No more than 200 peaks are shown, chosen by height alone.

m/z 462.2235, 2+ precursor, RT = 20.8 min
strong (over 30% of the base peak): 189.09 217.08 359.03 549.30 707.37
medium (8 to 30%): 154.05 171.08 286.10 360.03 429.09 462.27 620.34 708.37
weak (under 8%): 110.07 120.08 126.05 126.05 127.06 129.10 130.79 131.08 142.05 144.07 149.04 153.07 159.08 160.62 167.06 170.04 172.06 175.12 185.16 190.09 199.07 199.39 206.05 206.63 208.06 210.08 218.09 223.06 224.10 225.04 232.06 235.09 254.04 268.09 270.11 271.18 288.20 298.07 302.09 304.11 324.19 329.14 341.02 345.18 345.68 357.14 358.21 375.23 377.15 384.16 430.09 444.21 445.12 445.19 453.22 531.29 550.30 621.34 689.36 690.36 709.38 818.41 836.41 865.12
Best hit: SESASSSIR
Match probability: 0.99
Also possible: n/a
Chemical formula: C35H62N12O17
Intensity explained: 62%
Backbone bonds with an ion: 7 of 8
Precursor neutral mass: 922.432 Da
Order not fixed by the main ion series: none
Fragment assignments: 131.08 is internal SA-CO | 159.08 is internal SA | 175.12 is y1 | 189.09 is a2 | 190.09 is a2 M+1 | 199.07 is b2-H2O | 217.08 is b2 | 218.09 is b2 M+1 | 271.18 is y2-NH3 | 286.10 is b3-H2O | 288.20 is y2 | 304.11 is b3 | 345.18 is y7-H2O 2+ | 345.68 is y7-H2O 2+ M+1 | 357.14 is b4-H2O | 358.21 is y3-NH3 | 375.23 is y3 | 453.22 is p-H2O 2+ | 531.29 is y5-H2O | 549.30 is y5 | 550.30 is y5 M+1 | 620.34 is y6 | 621.34 is y6 M+1 | 689.36 is y7-H2O | 690.36 is y7-H2O M+1 | 707.37 is y7 | 708.37 is y7 M+1 | 709.38 is y7 M+2 | 836.41 is y8

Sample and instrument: The biological source of the sample is Homo sapiens. Precursor fragmentation: HCD.